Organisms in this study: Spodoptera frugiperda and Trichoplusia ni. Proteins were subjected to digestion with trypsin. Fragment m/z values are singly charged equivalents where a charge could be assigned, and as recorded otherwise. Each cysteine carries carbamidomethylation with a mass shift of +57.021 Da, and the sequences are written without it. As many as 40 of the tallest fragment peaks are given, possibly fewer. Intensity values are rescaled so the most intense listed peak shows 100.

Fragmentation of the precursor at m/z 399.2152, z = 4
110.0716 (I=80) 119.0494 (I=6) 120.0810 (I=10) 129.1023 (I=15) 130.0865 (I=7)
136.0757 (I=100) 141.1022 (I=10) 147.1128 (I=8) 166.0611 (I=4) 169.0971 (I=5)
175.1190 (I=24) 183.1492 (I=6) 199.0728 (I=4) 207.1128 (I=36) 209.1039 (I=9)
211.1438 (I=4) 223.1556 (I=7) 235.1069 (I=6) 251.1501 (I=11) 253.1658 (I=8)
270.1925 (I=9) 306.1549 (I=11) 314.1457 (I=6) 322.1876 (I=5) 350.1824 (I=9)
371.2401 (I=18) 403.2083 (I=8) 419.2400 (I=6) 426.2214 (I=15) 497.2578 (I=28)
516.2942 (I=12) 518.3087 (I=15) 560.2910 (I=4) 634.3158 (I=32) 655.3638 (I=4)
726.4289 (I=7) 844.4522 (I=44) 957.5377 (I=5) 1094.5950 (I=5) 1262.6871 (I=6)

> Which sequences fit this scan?
#1 YAPPAHLPIHAGGHR - 99%

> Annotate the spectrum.
imm Y at 136.0757, imm H at 110.0716, y8 at 844.4522, a2 at 207.1128, y6 at 634.3158, y5 at 497.2578, y1 at 175.1190, y4 at 426.2214, PPAHL internal at 516.2942, HL internal at 251.1501, PAH internal at 306.1549, AP-CO internal at 141.1022, AH internal at 209.1039, PPAH internal at 403.2083, HL-CO internal at 223.1556, LP-CO internal at 183.1492, PAHL internal at 419.2400, b2 at 235.1069, y12 at 1262.6871, AP internal at 169.0971, y10 at 1094.5950, AHL internal at 322.1876, y9 at 957.5377, LP internal at 211.1438

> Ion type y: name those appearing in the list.
y1, y4, y5, y6, y8, y9, y10 and y12.

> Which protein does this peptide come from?
Zinc finger protein chinmo isoform X1 (LOC118273024, A0A9R0D9V1, Spodoptera frugiperda), residues 210 to 224 (shared; other genes: 1).

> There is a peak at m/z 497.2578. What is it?
m/z 497.2578: y5, the last 5 residues (AGGHR), charge 1+.

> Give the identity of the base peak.
The peak at m/z 136.0757 is the ion imm Y, which here means the immonium ion of tyrosine.